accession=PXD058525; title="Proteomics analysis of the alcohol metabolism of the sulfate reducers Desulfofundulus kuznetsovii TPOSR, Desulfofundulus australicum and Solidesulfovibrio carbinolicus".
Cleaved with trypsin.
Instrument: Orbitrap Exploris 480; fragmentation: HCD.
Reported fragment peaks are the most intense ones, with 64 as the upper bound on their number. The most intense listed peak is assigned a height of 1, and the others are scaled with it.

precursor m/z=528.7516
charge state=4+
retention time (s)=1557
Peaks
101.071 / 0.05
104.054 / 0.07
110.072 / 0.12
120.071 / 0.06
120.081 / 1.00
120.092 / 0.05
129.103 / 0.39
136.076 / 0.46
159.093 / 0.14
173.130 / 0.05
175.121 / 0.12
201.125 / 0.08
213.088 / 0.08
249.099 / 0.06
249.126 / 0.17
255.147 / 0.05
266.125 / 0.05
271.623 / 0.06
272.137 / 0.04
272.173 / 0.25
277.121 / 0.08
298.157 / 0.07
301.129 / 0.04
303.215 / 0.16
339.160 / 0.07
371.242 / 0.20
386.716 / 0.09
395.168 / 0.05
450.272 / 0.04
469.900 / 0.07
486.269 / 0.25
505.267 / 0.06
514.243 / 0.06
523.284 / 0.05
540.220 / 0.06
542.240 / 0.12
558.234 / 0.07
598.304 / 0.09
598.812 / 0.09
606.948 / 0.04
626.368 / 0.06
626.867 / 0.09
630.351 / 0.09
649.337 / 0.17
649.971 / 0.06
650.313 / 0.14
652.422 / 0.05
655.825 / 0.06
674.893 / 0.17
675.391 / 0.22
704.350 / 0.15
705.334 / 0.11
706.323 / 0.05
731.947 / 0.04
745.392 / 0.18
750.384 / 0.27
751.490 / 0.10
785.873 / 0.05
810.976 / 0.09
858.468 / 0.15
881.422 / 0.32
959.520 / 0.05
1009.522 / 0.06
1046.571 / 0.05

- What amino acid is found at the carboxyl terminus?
  Arginine (R)

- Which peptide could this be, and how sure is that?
  FEQHYPDWKMTYDVPR
Estimated confidence: very high, 99%

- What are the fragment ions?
  101.07 (Imm-Q); 104.05 (Imm-M); 110.07 (Imm-H); 120.08 (Imm-F); 136.08 (Imm-Y); 159.09 (Imm-W); 175.12 (y_1); 213.09 (PD internal); 249.13 (a_2); 255.15 (y_2-NH3); 266.13 (QH internal); 271.62 (b_4^2+); 272.17 (y_2); 277.12 (b_2); 301.13 (HY internal); 371.24 (y_3); 395.17 (EQH internal); 469.90 (y_11^3+); 486.27 (y_4); 505.27 (y_8^2+); 514.24 (a_4); 542.24 (b_4); 558.23 (EQHY internal); 598.30 (y_9^2+); 649.34 (y_5); 655.83 (y_10^2+); 704.35 (y_11^2+); 750.38 (y_6); 785.87 (y_12^2+); 881.42 (y_7); 1009.52 (y_8)

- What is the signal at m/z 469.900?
  Ion: y_11^3+. m/z: 469.900. Corresponds to the last 11 residues (PDWKMTYDVPR), charge 3+.